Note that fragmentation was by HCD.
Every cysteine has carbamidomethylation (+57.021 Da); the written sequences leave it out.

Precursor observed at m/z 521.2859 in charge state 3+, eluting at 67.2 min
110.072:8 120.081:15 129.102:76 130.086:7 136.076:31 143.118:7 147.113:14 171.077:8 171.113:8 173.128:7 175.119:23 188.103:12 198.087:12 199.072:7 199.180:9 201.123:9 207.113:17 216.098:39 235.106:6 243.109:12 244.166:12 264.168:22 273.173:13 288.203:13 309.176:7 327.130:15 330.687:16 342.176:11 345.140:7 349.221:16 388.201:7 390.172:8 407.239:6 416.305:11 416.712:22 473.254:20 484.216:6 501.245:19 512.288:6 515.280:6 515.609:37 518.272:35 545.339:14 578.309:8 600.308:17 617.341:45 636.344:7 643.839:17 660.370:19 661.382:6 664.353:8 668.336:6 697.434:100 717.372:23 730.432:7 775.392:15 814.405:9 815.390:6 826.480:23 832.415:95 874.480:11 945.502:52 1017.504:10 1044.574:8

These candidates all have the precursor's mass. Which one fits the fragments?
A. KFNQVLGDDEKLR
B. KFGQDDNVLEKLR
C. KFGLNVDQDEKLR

The answer is A.

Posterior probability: 0.99
Annotation: 175.119 [y1], 288.203 [y2], 545.339 [y4], 273.173 [y4++], 660.370 [y5], 330.687 [y5++], 775.392 [y6], 388.201 [y6++], 832.415 [y7], 416.712 [y7++], 945.502 [y8], 473.254 [y8++], 1044.574 [y9], 643.839 [y11++], 717.372 [y12++], 518.272 [b4], 617.341 [b5], 309.176 [b5++], 730.432 [b6], 1017.504 [b9], 264.168 [y4-H2O++], 814.405 [y7-H2O], 815.390 [y7-NH3], 578.309 [y10-NH3++], 501.245 [b4-NH3], 600.308 [b5-NH3], 515.280 [precursor-H2O+++], 515.609 [precursor-NH3+++], 143.118 [int(LG-CO)], 171.113 [int(LG)], 243.109 [int(NQ)], 342.176 [int(NQV)], 120.081 [F immonium]